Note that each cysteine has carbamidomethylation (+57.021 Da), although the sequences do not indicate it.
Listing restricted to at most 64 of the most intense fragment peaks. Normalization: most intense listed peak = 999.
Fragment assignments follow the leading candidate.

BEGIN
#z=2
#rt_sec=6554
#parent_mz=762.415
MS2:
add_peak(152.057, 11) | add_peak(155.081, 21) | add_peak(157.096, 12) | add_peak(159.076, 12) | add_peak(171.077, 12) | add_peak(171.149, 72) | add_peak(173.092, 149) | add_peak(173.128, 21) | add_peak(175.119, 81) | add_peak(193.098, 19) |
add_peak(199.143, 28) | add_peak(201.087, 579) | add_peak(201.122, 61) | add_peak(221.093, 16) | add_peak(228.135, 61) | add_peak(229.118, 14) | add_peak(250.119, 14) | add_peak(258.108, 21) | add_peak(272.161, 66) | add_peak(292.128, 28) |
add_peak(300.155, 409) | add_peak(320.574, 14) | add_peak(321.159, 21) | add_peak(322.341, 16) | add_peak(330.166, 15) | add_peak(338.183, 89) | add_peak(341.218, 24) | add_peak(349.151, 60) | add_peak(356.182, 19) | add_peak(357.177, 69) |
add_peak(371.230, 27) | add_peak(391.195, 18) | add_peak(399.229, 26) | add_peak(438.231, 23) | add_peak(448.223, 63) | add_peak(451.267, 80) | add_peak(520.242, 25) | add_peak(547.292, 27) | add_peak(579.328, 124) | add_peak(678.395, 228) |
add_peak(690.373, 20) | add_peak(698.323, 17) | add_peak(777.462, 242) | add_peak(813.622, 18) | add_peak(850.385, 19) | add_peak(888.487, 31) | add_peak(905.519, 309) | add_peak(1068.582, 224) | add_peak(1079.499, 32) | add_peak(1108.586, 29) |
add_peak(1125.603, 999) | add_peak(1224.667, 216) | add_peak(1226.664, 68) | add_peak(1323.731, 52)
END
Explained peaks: 157.096 [internal VG], 171.149 [internal VV-CO], 173.092 [a2+], 175.119 [y1+], 193.098 [internal GY-CO], 199.143 [internal VV], 201.087 [b2+], 201.122 [internal EV-CO], 221.093 [internal GY], 228.135 [internal QV], 229.118 [internal EV], 272.161 [a3+], 292.128 [internal YQ], 300.155 [b3+], 321.159 [y2-NH3+], 338.183 [y2+], 341.218 [internal VQI], 349.151 [internal GYQ], 391.195 [internal YQV], 438.231 [b5-H2O+], 451.267 [y3+], 579.328 [y4+], 678.395 [y5+], 777.462 [y6+], 888.487 [y7-NH3+], 905.519 [y7+], 1068.582 [y8+], 1108.586 [y9-NH3+], 1125.603 [y9+], 1224.667 [y10+], 1323.731 [y11+]
Peptide candidates:
* AEVVGYQVVQIYR, 0.99
Formula: C70H110N18O20
Intensity explained: 88%
Bond coverage: 11 of 12
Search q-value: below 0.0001
Source protein: Uncharacterized protein (B9G79_17200, A0A1Z3NCK9)
Protein positions: 48-60
Taxon: Bdellovibrio bacteriovorus
Order not shown by the fragments: A1-E2

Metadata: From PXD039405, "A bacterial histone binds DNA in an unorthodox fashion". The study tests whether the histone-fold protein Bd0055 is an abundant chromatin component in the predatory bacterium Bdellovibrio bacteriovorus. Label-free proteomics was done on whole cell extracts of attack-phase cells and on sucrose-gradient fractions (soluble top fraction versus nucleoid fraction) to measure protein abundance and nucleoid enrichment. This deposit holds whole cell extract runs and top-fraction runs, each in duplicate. Protease for the digest: trypsin. For these spectra the fragmentation method was HCD.